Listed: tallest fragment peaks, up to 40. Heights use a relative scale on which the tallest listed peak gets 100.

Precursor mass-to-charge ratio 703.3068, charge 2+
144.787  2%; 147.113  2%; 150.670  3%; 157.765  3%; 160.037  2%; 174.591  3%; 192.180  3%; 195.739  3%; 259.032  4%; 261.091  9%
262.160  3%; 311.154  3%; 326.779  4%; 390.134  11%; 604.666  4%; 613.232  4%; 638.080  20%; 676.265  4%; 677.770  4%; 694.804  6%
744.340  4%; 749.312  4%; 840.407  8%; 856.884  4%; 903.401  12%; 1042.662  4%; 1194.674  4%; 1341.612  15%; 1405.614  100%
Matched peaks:
147.11,y1
261.09,b2
390.13,b3
694.80,p-NH3 2+
749.31,y6-NH3
903.40,y7
1405.61,p
Rank 1: MEELHSQEM(+15.99)QK
ID confidence: 90%
Molecular formula: C56H92N16O22S2; Theoretical neutral mass: 1404.6014 Da; Precursor error: -1.6 ppm; Intensity explained: 57%; Backbone bonds with an ion: 4 of 10; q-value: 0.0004; From protein: Splicing factor, proline- and glutamine-rich (Sfpq, Q8VIJ6); Protein positions: 541-551; Taxon: Mus musculus; Residues whose order the peaks leave open: M1-E2, H5-Q10

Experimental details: Biological source: Mus musculus. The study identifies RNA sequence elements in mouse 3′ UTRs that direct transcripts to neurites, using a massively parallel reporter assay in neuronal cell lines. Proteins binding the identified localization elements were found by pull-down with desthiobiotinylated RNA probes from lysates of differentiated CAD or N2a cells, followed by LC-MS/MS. Sample details: material: RNA pull-down eluate from differentiated neuronal cell lysate; extract: desthiobiotinylated RNA affinity purification. Enzyme used for proteolysis: trypsin. MS used: Q Exactive HF. Processing: isotope clusters collapsed and converted to charge 1; other peaks left as measured.